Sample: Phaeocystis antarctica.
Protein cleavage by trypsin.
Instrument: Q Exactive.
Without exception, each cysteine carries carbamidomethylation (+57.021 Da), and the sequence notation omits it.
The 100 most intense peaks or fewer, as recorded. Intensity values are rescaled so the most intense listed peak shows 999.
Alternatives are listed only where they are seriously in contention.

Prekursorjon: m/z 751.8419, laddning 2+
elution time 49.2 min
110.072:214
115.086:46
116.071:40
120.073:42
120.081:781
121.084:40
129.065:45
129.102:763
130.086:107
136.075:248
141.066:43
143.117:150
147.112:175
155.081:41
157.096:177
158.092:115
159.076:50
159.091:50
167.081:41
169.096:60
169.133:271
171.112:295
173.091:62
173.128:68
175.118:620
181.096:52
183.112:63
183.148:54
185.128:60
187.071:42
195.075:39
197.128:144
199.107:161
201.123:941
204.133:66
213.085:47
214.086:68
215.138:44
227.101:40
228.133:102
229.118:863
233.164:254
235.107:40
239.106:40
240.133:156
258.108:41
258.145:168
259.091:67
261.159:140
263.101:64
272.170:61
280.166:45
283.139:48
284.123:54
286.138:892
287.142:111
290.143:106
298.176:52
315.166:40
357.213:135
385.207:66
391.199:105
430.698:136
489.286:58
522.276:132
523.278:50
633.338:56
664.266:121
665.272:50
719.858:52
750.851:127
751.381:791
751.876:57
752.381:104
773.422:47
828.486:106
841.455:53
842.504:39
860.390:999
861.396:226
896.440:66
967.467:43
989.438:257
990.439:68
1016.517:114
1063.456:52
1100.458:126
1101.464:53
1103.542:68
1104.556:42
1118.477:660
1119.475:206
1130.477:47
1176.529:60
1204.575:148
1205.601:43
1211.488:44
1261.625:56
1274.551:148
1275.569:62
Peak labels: 129.102 (int(GV-28)), 143.117 (int(LG-28)), 157.096 (int(GV)), 158.092 (y1-17), 169.133 (int(PV-28)), 171.112 (int(LG)), 175.118 (y1), 197.128 (int(PV)), 199.107 (int(EP-28)), 201.123 (a2), 227.101 (int(EP)), 229.118 (b2), 258.145 (a3), 259.091 (int(EE)), 286.138 (b3), 287.142 (b3+i), 290.143 (y2), 357.213 (a4), 385.207 (b4), 430.698 (y7^2), 664.266 (y5), 665.272 (y5+i), 860.390 (y7), 861.396 (y7+i), 989.438 (y8), 990.439 (y8+i), 1100.458 (y9-18), 1101.464 (y9-18+i), 1118.477 (y9), 1119.475 (y9+i), 1274.551 (y11)
Candidate peptides:
1. DLGVEEPVNMEDR | 99%
Modifications: none
Protein match: NAD-dependent epimerase/dehydratase domain-containing protein (PANT1444_LOCUS4443, A0A7S0HGG7)
Residues: 310-322
Taxon: Phaeocystis antarctica
Residues the ladder does not order: D1-L2, P7-V8, N9-E11